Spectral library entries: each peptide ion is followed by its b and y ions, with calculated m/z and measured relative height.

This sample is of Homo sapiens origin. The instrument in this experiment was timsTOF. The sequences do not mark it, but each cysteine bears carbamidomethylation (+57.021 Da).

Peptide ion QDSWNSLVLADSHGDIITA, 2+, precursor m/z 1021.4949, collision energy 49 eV
(331.125 999) <b(3)>
(631.247 437) <b(5)>
(813.410 101) <y(8)>
(831.363 414) <b(7)>
(930.432 382) <b(8)>
(999.474 101) <y(10)>
(1112.558 375) <y(11)>
(1211.627 952) <y(12)>

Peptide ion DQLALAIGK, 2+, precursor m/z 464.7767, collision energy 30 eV
(204.134 202) <y(2)>
(244.093 355) <b(2)>
(317.218 414) <y(3)>
(357.177 324) <b(3)>
(388.255 999) <y(4)>
(501.340 258) <y(5)>
(572.377 619) <y(6)>
(685.461 244) <y(7)>

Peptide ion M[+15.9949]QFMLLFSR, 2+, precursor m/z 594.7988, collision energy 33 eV
(409.219 486) <y(3)>
(423.170 460) <b(3)>
(522.303 579) <y(4)>
(635.388 333) <y(5)>
(766.428 999) <y(6)>
(913.496 333) <y(7)>
(1041.555 366) <y(8)>

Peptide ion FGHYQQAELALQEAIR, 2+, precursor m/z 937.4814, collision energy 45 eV
(342.156 999) <b(3)>
(488.283 390) <y(4)>
(505.219 430) <b(4)>
(800.462 190) <y(7)>
(832.374 100) <b(7)>
(913.547 709) <y(8)>
(1042.589 280) <y(9)>
(1074.500 420) <b(9)>
(1241.685 370) <y(11)>

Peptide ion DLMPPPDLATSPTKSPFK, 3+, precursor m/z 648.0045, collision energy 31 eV
(391.234 629) <y(3)>
(446.250 229) <y(8)^2+>
(478.266 999) <y(4)>
(554.264 925) <b(5)>
(606.361 659) <y(5)>
(646.348 377) <y(12)^2+>
(707.409 584) <y(6)>
(732.874 888) <b(14)^2+>
(766.344 355) <b(7)>
(776.390 518) <b(15)^2+>
(857.448 784) <y(16)^2+>
(879.428 333) <b(8)>
(913.990 192) <y(17)^2+>

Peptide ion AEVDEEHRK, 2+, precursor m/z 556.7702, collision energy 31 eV
(303.214 647) <y(2)>
(415.182 591) <b(4)>
(440.273 591) <y(3)>
(569.315 289) <y(4)>
(698.358 605) <y(5)>
(813.385 999) <y(6)>
(912.453 514) <y(7)>
(966.428 422) <b(8)>

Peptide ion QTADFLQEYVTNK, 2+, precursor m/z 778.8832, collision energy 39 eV
(230.114 180) <b(2)>
(301.151 290) <b(3)>
(362.203 999) <y(3)>
(416.178 477) <b(4)>
(461.272 303) <y(4)>
(624.335 870) <y(5)>
(676.330 335) <b(6)>
(753.378 612) <y(6)>
(881.436 993) <y(7)>
(994.520 174) <y(8)>
(1096.495 335) <b(9)>
(1141.589 677) <y(9)>
(1296.611 342) <b(11)>
(1327.653 348) <y(11)>